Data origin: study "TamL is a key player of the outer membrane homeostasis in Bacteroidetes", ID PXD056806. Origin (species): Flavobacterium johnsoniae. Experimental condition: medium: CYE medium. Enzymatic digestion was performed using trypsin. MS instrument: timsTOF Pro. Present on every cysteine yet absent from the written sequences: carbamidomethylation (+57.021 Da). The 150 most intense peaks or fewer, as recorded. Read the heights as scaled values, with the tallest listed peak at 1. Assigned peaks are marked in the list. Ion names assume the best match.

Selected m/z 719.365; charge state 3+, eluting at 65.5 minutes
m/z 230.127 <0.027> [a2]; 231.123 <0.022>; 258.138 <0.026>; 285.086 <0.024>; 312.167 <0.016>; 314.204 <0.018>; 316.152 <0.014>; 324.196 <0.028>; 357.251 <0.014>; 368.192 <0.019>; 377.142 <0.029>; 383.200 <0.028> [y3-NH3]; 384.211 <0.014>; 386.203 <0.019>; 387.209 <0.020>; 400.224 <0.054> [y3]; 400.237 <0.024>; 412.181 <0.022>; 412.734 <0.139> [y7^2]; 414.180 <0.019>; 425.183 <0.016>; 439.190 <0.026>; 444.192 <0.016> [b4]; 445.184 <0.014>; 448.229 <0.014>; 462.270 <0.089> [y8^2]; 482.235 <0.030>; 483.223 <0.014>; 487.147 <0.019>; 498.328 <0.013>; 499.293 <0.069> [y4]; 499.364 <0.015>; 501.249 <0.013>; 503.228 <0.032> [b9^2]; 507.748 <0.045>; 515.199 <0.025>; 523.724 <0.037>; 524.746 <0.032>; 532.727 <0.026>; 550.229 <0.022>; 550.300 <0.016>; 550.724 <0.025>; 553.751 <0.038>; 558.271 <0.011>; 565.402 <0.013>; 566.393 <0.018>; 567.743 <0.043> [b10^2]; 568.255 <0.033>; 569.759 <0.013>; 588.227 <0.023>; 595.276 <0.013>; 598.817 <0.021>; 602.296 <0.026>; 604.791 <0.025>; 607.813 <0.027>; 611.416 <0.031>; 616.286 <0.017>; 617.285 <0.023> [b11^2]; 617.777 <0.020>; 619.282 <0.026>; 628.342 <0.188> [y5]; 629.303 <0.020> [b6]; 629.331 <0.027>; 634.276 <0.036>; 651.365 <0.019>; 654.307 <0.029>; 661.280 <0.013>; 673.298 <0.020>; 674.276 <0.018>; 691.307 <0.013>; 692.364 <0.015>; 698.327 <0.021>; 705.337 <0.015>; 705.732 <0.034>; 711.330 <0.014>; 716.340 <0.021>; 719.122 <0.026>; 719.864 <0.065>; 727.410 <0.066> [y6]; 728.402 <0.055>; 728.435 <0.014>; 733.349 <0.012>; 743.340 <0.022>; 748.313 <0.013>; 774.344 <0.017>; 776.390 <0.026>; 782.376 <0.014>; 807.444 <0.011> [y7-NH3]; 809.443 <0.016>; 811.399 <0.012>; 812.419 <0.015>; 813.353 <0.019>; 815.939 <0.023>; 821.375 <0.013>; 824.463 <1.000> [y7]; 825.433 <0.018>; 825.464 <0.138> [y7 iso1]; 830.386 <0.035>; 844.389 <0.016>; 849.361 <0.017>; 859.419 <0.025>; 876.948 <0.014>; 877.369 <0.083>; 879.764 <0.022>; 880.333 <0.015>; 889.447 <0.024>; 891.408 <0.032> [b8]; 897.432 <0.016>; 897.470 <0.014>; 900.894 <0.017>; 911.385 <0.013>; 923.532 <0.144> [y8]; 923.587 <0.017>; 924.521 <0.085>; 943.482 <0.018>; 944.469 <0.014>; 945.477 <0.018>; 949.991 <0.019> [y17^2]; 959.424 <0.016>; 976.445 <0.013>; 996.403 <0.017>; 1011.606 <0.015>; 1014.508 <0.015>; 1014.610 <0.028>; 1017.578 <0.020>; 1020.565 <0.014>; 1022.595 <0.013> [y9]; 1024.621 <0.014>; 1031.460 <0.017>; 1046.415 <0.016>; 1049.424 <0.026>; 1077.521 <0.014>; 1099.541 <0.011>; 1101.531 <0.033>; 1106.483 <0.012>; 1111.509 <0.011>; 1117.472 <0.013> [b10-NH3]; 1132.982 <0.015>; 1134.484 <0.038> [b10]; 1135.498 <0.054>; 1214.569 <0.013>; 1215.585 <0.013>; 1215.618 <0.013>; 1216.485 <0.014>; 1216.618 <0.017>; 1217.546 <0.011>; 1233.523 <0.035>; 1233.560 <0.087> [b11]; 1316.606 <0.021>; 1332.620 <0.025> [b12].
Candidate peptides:
  AWDAGKFDNEVVPVEVPQR, probability 0.99
Mods: none; Formula: C97H146N26O30; Intensity explained: 46%; Observed mass: 2155.073 Da; Order not fixed by the main ion series: A1-W2, D3-A4, G5-K6, F7-D8, P17-R19